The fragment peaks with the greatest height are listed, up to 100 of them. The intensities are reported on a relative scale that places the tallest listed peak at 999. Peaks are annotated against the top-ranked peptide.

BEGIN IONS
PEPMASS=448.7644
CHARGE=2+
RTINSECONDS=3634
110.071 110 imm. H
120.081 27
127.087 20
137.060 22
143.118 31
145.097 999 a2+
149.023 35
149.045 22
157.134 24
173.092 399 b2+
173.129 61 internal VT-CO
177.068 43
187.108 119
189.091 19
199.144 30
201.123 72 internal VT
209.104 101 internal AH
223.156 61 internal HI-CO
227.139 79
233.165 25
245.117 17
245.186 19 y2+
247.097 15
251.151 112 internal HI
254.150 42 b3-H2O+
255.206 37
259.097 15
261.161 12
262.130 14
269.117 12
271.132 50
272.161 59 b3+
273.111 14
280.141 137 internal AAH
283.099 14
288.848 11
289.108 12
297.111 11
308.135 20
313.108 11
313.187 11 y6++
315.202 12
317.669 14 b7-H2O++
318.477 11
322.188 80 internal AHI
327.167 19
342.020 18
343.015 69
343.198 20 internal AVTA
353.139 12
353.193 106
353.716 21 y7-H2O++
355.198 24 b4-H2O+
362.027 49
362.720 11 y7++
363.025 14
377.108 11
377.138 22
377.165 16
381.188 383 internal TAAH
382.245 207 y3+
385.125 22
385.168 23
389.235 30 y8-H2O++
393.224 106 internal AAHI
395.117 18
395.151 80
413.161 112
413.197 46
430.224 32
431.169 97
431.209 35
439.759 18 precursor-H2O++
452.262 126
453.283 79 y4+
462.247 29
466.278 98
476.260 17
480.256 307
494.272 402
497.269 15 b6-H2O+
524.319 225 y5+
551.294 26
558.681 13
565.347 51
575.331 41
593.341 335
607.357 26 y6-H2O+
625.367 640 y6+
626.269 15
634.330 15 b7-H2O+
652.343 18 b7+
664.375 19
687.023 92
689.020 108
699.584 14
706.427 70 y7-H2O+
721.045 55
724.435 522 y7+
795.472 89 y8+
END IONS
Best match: TAVTAAHIL
Match confidence: 99%
Alternative assignments: none close
Chemical formula: C40H69N11O12 | Intensity explained: 59% | Protein: Serine/threonine-protein kinase LATS2 (LATS2, Q9NRM7) | Protein positions: 433-441 | Protein's organism: Homo sapiens

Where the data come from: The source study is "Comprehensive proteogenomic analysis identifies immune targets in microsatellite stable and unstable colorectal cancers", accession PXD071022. The sample under study is from Homo sapiens. Enzyme: none (no digestion step). The instrument in this experiment was Orbitrap Ascend.